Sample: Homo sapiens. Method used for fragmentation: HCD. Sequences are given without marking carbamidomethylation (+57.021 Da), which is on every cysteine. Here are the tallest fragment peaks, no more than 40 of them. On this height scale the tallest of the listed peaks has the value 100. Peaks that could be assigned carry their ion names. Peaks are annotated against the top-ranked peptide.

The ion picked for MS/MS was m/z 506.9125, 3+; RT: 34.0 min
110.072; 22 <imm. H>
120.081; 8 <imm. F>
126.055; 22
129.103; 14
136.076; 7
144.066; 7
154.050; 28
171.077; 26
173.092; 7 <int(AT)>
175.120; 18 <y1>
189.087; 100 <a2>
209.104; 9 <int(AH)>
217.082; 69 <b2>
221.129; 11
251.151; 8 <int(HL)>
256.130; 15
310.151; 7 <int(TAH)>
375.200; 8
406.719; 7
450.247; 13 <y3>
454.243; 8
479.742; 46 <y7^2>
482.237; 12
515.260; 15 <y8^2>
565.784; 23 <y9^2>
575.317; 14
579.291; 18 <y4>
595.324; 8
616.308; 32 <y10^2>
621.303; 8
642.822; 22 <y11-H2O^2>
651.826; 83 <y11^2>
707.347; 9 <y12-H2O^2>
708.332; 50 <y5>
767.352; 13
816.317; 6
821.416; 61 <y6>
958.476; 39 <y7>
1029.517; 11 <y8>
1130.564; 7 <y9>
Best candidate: SEATTAHLEEFQR
Conf.: 0.99
Alternatives: n/a
PTMs: none; Source protein: Orofacial cleft 1 candidate gene 1 protein (OFCC1, Q8IZS5); Position in protein: 165-177; Order not shown by the fragments: S1-E2, F11-Q12